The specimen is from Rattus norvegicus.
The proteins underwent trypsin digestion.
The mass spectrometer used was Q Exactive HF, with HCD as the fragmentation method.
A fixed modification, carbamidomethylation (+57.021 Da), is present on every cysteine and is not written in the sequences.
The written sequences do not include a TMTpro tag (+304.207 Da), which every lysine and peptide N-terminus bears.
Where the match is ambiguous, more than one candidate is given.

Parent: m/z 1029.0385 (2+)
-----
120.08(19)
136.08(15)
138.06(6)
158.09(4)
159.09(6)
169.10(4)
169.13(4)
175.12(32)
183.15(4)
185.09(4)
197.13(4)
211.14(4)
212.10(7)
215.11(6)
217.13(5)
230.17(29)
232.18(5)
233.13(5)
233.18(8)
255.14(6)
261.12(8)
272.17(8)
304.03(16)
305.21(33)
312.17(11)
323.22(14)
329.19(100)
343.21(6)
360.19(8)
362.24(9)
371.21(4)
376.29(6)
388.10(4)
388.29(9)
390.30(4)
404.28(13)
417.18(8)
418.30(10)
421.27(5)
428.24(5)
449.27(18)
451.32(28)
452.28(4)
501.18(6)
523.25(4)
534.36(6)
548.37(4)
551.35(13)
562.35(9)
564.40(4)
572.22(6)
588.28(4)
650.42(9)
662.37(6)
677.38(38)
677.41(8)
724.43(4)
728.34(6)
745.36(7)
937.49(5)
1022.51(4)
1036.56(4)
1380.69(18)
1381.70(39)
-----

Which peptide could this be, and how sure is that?
GSIDPYVYLPFGN[+0.9840]GPR (99%)

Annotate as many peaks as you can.
* 120.08 = F immonium
* 136.08 = Y immonium
* 158.09 = y1-NH3
* 175.12 = y1
* 183.15 = LP-CO internal
* 211.14 = LP internal
* 233.13 = PY-CO internal
* 255.14 = y2-NH3
* 261.12 = PY internal
* 272.17 = y2
* 305.21 = tag ion
* 312.17 = y3-NH3
* 329.19 = y3
* 360.19 = PYV internal
* 362.24 = b1
* 417.18 = PFGN[+0.9840] internal
* 421.27 = a2
* 449.27 = b2
* 523.25 = PYVY internal
* 534.36 = a3
* 562.35 = b3
* 677.38 = b4
* 728.34 = y7-NH3
* 745.36 = y7
* 937.49 = b6
* 1036.56 = b7
* 1380.69 = y12